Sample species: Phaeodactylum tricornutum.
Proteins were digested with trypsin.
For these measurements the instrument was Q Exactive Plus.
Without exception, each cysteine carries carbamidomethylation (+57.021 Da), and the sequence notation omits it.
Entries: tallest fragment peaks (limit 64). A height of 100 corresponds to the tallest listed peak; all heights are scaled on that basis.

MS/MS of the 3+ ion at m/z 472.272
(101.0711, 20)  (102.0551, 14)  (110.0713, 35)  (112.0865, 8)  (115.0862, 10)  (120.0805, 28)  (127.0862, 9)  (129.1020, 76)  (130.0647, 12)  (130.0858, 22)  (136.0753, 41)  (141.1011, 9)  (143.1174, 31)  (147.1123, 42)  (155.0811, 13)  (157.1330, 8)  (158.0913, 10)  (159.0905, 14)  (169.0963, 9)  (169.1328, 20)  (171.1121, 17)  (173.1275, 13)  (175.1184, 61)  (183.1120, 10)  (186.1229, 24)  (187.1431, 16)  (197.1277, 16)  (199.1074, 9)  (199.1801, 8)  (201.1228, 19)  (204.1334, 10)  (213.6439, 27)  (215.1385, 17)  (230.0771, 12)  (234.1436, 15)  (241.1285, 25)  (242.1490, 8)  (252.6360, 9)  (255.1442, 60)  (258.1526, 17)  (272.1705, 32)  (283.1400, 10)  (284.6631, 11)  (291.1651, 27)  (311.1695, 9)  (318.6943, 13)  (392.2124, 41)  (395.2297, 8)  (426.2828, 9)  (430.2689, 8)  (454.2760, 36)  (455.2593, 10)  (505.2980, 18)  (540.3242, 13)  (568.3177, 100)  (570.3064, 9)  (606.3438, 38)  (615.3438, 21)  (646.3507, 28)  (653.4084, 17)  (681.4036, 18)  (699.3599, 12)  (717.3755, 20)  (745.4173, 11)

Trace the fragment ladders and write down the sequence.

The precursor sits at m/z 472.272 with charge 3+, so the neutral mass is 1413.794 Da.

Here is the y series, read from the C-terminus and starting from water plus a proton (19.018):
y1 147.1123: +128.0945 = K
y2 234.1436: +87.0313 = S
y3 291.1651: +57.0215 = G
y4 392.2124: +101.0473 = T
y5 505.2980: +113.0856 = L/I
y6 606.3438: +101.0458 = T
From the final y ion to the full peptide (MH+): 808.46 = unidentified residues

We read the b series from the N-terminus, starting from a proton (1.007):
b2 258.1526: +257.1453 = a mass that would fit E + K, or R + T
b4 454.2760: +196.1234 = a mass that would fit P + V
b5 568.3177: +114.0417 = N
b6 681.4036: +113.0859 = L/I

From b 681.4036, y 606.3438 and the neutral mass: 128.06 = Q

Partial sequence: {257.1453}{196.1234}NLQTLTGSK. Any L could be I.

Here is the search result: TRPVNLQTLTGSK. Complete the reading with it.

The gap of 257.1453 is TR, calculated 257.149.
The gap of 196.1234 is PV, calculated 196.121.
Total: 1413.794 Da calculated, 1413.794 Da from the precursor.

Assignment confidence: confident, 99%
Assigned peaks:
568.3177 b5
129.1020 y1-H2O
147.1123 y1
392.2124 y4
606.3438 y6
454.2760 b4
291.1651 y3
241.1285 b2-NH3
130.0858 y1-NH3
101.0711 Q immonium
717.3755 y7-NH3
681.4036 b6
505.2980 y5
258.1526 b2
653.4084 a6
234.1436 y2
540.3242 a5
284.6631 b5²⁺
455.2593 int VNLQ
311.1695 int PVN
426.2828 a4
112.0865 R-NH3 immonium